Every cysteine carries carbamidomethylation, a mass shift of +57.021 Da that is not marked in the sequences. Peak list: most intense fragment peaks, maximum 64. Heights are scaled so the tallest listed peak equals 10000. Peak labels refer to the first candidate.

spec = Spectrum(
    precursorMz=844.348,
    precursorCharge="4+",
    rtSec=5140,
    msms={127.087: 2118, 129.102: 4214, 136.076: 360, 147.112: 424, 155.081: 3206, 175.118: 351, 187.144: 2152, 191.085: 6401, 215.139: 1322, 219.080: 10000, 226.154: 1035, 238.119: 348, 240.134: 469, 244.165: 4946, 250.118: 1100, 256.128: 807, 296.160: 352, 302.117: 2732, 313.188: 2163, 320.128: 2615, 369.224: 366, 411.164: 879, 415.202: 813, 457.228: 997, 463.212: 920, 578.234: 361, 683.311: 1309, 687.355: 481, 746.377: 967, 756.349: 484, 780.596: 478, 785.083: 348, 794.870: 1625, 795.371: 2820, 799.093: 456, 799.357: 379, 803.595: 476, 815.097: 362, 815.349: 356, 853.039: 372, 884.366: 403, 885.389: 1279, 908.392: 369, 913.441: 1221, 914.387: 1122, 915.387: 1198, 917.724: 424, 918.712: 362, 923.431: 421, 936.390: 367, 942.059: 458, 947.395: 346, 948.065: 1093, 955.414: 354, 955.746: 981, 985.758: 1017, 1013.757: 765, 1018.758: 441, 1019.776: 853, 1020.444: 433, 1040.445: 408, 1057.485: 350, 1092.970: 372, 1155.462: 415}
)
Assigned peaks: 147.112 y1 +K | 244.165 y2 +P | 411.164 y3 +S(ph) | 683.311 y6 +GSK | 463.212 y8²⁺ +NQ | 1040.445 y9 +D | 1155.462 y10 +D | 578.234 y10²⁺ | 219.080 b2 +M(ox)A | 320.128 b3 +T | 129.102 y1-H2O | 226.154 y2-H2O | 313.188 y3-H3PO4 | 908.392 y8-NH3 | 1057.485 y10-H3PO4 | 155.081 b2-CH4SO | 256.128 b3-CH4SO | 302.117 b3-H2O | 415.202 b4-H2O | 191.085 a2 | 187.144 TL-CO internal | 215.139 TL internal
Sequence: M(ox)ATLTSGGEKPNKDLES(ph)CSDDDNQGSKS(ph)PK at M+2
Certainty: very low, 30%
Close rivals: M(ox)ATLTS(ph)GGEKPNKDLESCSDDDNQGSKS(ph)PK at M+2 [very low, 25%]; M(ox)ATLTSGGEKPNKDLESCS(ph)DDDNQGSKS(ph)PK at M+2 [very low, 15%]; M(ox)ATLT(ph)SGGEKPNKDLESCSDDDNQGSKS(ph)PK at M+2 [very low, 10%]
These differ only in where the modification sits.
Observed mass: 3373.363 Da (M+2 peak)

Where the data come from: The sample comes from Homo sapiens. Sample conditions: health: multiple myeloma; strain: AMO-1; extract: phosphopeptide enrichment (Fe3+-IMAC). Proteins were digested with trypsin. Acquisition: HCD on Q Exactive Plus.